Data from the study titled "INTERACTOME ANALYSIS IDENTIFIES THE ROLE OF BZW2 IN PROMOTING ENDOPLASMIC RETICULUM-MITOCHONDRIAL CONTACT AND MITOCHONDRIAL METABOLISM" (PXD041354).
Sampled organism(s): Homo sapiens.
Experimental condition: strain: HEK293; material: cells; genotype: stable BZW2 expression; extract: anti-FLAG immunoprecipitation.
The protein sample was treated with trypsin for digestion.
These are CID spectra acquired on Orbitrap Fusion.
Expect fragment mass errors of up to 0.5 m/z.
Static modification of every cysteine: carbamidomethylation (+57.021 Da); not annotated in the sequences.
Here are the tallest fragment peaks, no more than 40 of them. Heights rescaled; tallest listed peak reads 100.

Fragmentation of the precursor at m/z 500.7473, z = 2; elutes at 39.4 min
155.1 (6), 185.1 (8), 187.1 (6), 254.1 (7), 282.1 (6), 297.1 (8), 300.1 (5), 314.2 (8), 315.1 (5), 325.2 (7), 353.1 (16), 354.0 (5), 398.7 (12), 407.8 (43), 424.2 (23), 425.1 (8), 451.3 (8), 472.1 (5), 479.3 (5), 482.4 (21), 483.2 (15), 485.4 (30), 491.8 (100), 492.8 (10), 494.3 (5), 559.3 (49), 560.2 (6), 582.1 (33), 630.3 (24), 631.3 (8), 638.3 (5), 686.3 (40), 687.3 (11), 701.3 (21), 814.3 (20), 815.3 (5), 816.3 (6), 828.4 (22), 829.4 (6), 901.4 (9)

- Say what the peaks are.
  185.1 y_1 +R[Label:13C(6)15N(4)], 314.2 y_2 +E, 686.3 y_4 +WW, 814.3 y_5 +Q, 407.8 y_5^2+, 901.4 y_6 +S, 451.3 y_6^2+, 187.1 b_2 +VS, 315.1 b_3 +Q, 687.3 b_5 +WW, 816.3 b_6 +E, 398.7 y_5-H2O^2+, 297.1 b_3-H2O or y_2-NH3, 491.8 precursor-H2O^2+, 815.3 y_5 iso1

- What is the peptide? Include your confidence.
  VSQWWER[Label:13C(6)15N(4)]
Confidence in the match: 0.99
Other possibilities: none

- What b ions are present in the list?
  b2, b3, b5 and b6.